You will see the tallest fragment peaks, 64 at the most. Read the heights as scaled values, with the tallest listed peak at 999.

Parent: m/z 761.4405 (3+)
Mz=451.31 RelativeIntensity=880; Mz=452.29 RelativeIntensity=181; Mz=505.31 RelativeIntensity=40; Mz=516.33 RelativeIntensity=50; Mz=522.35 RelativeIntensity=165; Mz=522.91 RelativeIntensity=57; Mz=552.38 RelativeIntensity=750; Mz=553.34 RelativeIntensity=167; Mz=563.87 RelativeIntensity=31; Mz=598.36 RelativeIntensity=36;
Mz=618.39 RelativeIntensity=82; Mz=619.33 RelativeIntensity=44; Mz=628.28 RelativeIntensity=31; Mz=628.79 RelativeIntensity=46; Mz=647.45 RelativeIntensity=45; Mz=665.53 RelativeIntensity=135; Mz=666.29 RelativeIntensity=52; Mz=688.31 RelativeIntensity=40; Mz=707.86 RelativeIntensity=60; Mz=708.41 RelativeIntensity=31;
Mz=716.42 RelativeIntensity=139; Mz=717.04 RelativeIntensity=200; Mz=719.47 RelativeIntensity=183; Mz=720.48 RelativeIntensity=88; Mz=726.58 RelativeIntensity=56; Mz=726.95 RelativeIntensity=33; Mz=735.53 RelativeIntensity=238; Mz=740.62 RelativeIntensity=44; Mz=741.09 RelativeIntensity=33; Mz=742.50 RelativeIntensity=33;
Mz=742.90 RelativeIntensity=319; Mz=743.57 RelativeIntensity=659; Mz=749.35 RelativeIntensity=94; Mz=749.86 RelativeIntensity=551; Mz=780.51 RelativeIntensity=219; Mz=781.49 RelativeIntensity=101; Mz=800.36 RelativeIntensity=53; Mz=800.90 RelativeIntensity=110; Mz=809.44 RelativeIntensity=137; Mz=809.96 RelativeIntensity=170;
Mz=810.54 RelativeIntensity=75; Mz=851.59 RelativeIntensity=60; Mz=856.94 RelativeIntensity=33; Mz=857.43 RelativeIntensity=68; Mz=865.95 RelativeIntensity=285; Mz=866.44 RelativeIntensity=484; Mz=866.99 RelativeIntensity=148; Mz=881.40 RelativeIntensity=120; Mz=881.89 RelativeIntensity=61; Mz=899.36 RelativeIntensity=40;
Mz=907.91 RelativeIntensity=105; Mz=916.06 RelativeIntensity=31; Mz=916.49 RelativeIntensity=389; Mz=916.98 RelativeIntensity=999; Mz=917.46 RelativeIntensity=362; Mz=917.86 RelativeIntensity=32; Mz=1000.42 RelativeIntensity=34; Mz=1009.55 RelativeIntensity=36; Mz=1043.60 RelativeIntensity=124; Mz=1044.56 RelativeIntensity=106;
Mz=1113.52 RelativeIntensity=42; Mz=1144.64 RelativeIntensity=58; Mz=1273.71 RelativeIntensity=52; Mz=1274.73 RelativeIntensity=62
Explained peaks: 451.31: y1 +K(+304.21), 552.38: y2 +T, 665.53: y3 +L, 780.51: y4 +D, 851.59: y5 +A, 1009.55: y7 +GT, 505.31: b2 +(+304.21)-TV, 618.39: b3 +L, 719.47: b4 +T, 1043.60: b7 +PNI, 522.35: b7^2, 1144.64: b8 +T, 1273.71: b9 +E, 716.42: b11^2 +GT, 809.44: b13^2 +AD, 866.44: b14^2 +L, 916.98: b15^2 +T, 647.45: y3-H2O, 563.87: b8-H2O^2, 742.90: b12-H2O^2, 856.94: b14-H2O^2, 800.90: b13-H2O^2 or b13-NH3^2, 452.29: y1 isotope, 553.34: y2 isotope, 619.33: b3 isotope, 720.48: b4 isotope, 781.49: y4 isotope
Proposed sequence: (+304.21)-TVLTPNITEGTADLTK(+304.21) [confident]
Precursor mass error: -1.3 ppm
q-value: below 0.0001
Measured neutral mass: 2281.300 Da
Order not fixed by the main ion series: T1-V2, P5-I7, G10-T11

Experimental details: Organism(s): Streptomyces formicae. Recorded for this sample: material: whole-cell biomass; medium: SFM agar; time: 5 days growth. The proteins had been digested by trypsin. The spectra come from Orbitrap Eclipse, and fragmentation was by CID. Fragment m/z values are accurate only to about 0.5.